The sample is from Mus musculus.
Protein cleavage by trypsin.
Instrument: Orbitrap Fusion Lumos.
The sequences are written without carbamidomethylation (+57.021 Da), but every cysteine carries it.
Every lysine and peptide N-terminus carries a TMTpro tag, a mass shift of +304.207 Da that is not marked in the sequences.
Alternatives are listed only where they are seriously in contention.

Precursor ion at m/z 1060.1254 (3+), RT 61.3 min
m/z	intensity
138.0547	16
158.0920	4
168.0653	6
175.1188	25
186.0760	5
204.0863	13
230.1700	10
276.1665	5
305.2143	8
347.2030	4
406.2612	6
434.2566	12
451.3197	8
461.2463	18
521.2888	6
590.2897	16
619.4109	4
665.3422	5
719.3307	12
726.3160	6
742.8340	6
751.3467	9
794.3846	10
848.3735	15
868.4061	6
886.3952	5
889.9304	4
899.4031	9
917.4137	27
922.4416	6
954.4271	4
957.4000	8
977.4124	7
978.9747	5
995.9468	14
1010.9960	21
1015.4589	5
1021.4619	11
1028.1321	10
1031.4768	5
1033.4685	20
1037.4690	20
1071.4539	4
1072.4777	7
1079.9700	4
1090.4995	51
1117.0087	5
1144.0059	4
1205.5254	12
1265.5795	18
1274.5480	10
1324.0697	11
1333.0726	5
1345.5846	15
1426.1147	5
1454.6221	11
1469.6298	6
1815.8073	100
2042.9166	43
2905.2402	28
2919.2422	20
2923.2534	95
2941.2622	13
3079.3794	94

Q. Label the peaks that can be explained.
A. 175.1188 -> y1, 276.1665 -> y2, 347.2030 -> y3, 461.2463 -> y4, 590.2897 -> y5, 719.3307 -> y6, 848.3735 -> y7, 977.4124 -> y8, 1090.4995 -> y9, 1205.5254 -> y10, 957.4000 -> y17 2+, 1071.4539 -> y19 2+, 434.2566 -> b1, 521.2888 -> b2, 665.3422 -> b4, 794.3846 -> b5, 922.4416 -> b6, 1037.4690 -> b7, 1265.5795 -> b9, 868.4061 -> b14 2+, 158.0920 -> y1-NH3, 1274.5480 -> y11-H3PO4, 1345.5846 -> y12-H3PO4, 751.3467 -> y13-H3PO4 2+, 1815.8073 -> y17-H3PO4, 1079.9700 -> y20-H3PO4 2+, 1144.0059 -> y21-H3PO4 2+, 1324.0697 -> y25-H3PO4 2+, 995.9468 -> b17-H3PO4 2+, 1117.0087 -> b19-H3PO4 2+, 406.2612 -> a1, 305.2143 -> cleaved tag

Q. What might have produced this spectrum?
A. {"ESGSEQDLDGAGERAS(+79.97)DLEEEENATR": 0.99}

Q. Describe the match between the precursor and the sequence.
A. Theoretical m/z 1060.1254; mass error 0.0 ppm.

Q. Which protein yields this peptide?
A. Zinc finger CCCH domain-containing protein 18 (Zc3h18, Q0P678), residues 30 to 55.

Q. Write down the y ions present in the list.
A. y1, y2, y3, y4, y5, y6, y7, y8, y9, y10, y17 and y19.